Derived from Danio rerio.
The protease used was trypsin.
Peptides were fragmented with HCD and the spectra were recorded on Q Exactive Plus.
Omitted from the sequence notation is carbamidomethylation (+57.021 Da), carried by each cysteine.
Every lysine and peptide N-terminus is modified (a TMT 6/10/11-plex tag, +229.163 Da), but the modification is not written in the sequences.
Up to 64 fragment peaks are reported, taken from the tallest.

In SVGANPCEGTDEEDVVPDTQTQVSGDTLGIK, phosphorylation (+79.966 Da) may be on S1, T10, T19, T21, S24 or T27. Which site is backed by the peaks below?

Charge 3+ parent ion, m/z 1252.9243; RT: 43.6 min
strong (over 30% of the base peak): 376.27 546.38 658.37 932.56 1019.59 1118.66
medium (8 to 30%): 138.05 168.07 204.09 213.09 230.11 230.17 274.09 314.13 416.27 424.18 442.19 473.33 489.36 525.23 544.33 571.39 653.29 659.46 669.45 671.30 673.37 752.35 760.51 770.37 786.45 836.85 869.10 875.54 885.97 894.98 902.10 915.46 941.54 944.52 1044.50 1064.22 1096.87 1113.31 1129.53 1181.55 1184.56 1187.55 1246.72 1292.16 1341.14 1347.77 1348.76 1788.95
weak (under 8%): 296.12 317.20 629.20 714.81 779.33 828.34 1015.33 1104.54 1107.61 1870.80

The site of modification is T10; the peptide is SVGANPCEGT(ph)DEEDVVPDTQTQVSGDTLGIK. Evidence: b4 at 544.33, b5 at 658.37 and b8 at 1044.50. Fits T10. Does not fit S1. T10 accounts for y15(2+) at 894.98, y16(2+) at 944.52 and y15 at 1788.95, which T19 cannot do. Localization to T10 is in line with y15(2+) at 894.98, y11 at 1347.77 and y15 at 1788.95; localization to T21 is not.

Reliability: confident
Ions assigned: internal PD at 213.09 | internal TQ at 230.11 | intact tag at 230.17 | internal PDT-H2O at 296.12 | internal PDT at 314.13 | b1 at 317.20 | y1 at 376.27 | b2 at 416.27 | internal PDTQ at 442.19 | y2 at 489.36 | b4 at 544.33 | y3 at 546.38 | b5 at 658.37 | y4 at 659.46 | internal PDTQTQ at 671.30 | y5 at 760.51 | y6 at 875.54 | y15-H2O(2+) at 885.97 | y15(2+) at 894.98 | b7 at 915.46 | y7 at 932.56 | y16(2+) at 944.52 | y8 at 1019.59 | b8 at 1044.50 | y9 at 1118.66 | b10-H3PO4 at 1184.56 | y10 at 1246.72 | y11 at 1347.77 | y15 at 1788.95